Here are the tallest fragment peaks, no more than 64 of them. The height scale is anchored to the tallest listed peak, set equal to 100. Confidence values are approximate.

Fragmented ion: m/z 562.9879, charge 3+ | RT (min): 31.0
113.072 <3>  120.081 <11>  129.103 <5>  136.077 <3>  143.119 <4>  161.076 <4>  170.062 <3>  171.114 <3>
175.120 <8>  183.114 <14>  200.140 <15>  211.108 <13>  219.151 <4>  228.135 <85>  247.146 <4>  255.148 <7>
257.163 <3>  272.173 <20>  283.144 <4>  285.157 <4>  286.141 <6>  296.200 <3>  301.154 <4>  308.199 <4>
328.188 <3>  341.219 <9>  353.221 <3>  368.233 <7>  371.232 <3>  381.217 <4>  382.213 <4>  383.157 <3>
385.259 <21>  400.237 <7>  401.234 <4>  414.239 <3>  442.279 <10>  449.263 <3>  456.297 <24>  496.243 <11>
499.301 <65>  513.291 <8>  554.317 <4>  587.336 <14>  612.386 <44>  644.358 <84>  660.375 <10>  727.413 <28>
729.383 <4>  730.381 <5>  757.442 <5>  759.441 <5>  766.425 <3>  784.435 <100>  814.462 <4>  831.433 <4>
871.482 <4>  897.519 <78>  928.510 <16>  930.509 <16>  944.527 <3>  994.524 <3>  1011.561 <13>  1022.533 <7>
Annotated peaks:
* 644.358 = y6
* 456.297 = y4
* 385.259 = y3
* 928.510 = y10
* 930.509 = b10
* 587.336 = y5
* 120.081 = immonium F
* 660.375 = b6
* 175.120 = y1
* 513.291 = b11-H2O^2
* 368.233 = y3-NH3
* 759.441 = b7
* 757.442 = y7
* 871.482 = y9
* 301.154 = b3
* 283.144 = b3-H2O
* 285.157 = int. GGGI
* 814.462 = y8
* 414.239 = b4
* 328.188 = int. DIV
Call: GKDIVFVGGGIGMAPLR
How sure: 95%
Elemental formula: C76H127N21O20S | Calculated mass: 1685.9287 Da | Precursor mass error: +7.8 ppm | Taxon: Nitratidesulfovibrio vulgaris | Measured neutral mass: 1685.942 Da
Likely also present: LNLGDIGGIPR/2 at m/z 562.83, with b2 228.135, y2 272.173, b3 341.219, y4 442.279, y5 499.301, y6 612.386, y7 727.413, y8 784.435, y9 897.519, y10 1011.561

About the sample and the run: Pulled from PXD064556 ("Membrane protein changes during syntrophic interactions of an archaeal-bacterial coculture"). The study covers Nitratidesulfovibrio vulgaris str. Hildenborough and Methanococcus maripaludis S2. The sample: material: whole cells; medium: CCMA medium, anaerobic, 37 °C; time: stationary phase. Enzyme used for proteolysis: trypsin. Peptides were fragmented with HCD and the spectra were recorded on Orbitrap Exploris 480.